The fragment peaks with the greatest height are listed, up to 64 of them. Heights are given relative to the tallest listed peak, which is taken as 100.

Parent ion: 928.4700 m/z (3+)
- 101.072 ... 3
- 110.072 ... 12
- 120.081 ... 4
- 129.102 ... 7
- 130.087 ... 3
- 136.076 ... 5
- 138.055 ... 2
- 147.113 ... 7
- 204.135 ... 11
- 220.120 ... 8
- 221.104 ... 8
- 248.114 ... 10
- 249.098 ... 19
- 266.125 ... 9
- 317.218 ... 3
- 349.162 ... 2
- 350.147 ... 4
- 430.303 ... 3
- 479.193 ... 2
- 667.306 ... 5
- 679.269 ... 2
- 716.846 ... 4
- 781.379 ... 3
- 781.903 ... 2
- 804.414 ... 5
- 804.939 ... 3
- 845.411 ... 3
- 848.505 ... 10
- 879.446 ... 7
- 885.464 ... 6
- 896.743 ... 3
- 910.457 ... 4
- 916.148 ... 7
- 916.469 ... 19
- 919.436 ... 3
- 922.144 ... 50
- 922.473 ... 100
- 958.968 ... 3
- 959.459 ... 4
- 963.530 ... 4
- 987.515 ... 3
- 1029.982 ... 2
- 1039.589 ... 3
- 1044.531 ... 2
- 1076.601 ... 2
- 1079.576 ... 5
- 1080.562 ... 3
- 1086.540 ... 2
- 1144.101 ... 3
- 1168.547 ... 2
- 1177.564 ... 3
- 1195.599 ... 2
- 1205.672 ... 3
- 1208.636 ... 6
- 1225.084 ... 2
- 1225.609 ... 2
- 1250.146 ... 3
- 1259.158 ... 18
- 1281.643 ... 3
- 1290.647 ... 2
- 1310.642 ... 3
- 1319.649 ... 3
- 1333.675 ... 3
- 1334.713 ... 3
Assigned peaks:
  147.11 y1 +K
  204.14 y2 +G
  317.22 y3 +L
  430.30 y4 +L
  848.51 y7 +FRD
  963.53 y8 +D
  1076.60 y9 +L
  987.52 y16++
  1079.58 y18++ +AI
  1144.10 y19++ +E
  1208.64 y20++ +E
  1259.16 y21++ +T
  266.13 b2 +QH
  910.46 b15++
  129.10 y1-H2O
  130.09 y1-NH3
  1250.15 y21-H2O++
  248.11 b2-H2O
  249.10 b2-NH3
  349.16 b3-H2O
  350.15 b3-NH3
  479.19 b4-NH3
  679.27 b6-NH3
  667.31 b11-NH3++
  716.85 b12-NH3++
  781.38 b13-NH3++
  845.41 b14-NH3++
  958.97 b16-H2O++
  959.46 b16-NH3++
  1168.55 b19-NH3++
  1225.08 b20-NH3++
  1281.64 b21-NH3++
  101.07 a1
  922.14 p-H2O+++
  922.47 p-NH3+++
  110.07 Imm-H
  120.08 Imm-F
Assignment: QHTEEAIRQQEVEQLDFRDLLGK with an M+1 precursor
Confidence in the match: 90%
Next best: none
Elemental formula: C119H192N36O41 | Calculated monoisotopic mass: 2781.4046 Da | Bonds covered: 12 of 22

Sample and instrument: Source organism: Homo sapiens. Fragmentation mode: HCD.